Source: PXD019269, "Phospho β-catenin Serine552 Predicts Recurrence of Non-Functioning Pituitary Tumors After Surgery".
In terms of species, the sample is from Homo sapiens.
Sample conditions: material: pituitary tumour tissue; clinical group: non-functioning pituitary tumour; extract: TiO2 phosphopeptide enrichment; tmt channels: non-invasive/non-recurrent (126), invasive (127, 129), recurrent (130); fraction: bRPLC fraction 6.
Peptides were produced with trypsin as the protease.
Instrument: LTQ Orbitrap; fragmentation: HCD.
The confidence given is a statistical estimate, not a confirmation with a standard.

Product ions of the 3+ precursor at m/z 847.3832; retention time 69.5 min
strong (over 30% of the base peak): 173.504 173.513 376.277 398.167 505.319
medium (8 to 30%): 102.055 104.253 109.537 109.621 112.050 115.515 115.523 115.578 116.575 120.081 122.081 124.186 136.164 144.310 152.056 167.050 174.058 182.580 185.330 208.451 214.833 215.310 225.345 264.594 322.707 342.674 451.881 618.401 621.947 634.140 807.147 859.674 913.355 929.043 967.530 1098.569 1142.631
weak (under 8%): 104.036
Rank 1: (ac)-MEQPGQDPTSDDVMDSFLEK(tmt)
Probability: 90%
Modifications: acetylation on the N-terminus and a TMT 6/10/11-plex tag on K20
Elemental formula: C104[13C]4H167N24[15N]O41S2
Calculated monoisotopic mass: 2539.1297 Da
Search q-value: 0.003
Source protein: Tetratricopeptide repeat protein 4 (TTC4, O95801)
Precursor neutral mass: 2539.128 Da
Stretches of unproven order: E2-V13, D15-F17
Fragment matches: 102.055 E immonium | 120.081 F immonium | 174.058 b1+ | 376.277 y1+ | 398.167 int. PGQD | 505.319 y2+ | 618.401 y3+ | 967.530 y6+ | 1098.569 y7+